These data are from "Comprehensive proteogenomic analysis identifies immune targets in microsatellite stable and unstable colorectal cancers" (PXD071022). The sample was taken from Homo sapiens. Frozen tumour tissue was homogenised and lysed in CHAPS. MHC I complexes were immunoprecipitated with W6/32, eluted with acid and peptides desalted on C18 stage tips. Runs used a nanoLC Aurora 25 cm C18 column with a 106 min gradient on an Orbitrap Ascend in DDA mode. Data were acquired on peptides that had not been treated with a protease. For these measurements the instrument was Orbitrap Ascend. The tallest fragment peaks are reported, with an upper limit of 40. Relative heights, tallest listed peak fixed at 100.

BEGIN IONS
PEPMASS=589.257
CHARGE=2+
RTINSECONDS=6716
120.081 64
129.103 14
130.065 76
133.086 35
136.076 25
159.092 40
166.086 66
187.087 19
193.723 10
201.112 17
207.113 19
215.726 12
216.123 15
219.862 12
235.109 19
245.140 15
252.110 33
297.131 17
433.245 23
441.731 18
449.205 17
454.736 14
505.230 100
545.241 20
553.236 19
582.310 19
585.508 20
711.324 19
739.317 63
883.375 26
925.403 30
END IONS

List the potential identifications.
1) NHSVDWWSF [0.99]

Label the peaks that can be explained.
166.086: y1, 252.110: b2, 553.236: b5, 739.317: b6, 925.403: b7, 235.109: y2-H2O, 711.324: a6, 120.081: imm F, 159.092: imm W

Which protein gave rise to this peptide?
Protein kinase C theta type (PRKCQ, Q04759), residues 557 to 565.

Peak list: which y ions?
y1.

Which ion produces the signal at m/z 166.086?
You are looking at y1 at m/z 166.086, which corresponds to the last residue (F), charge 1+.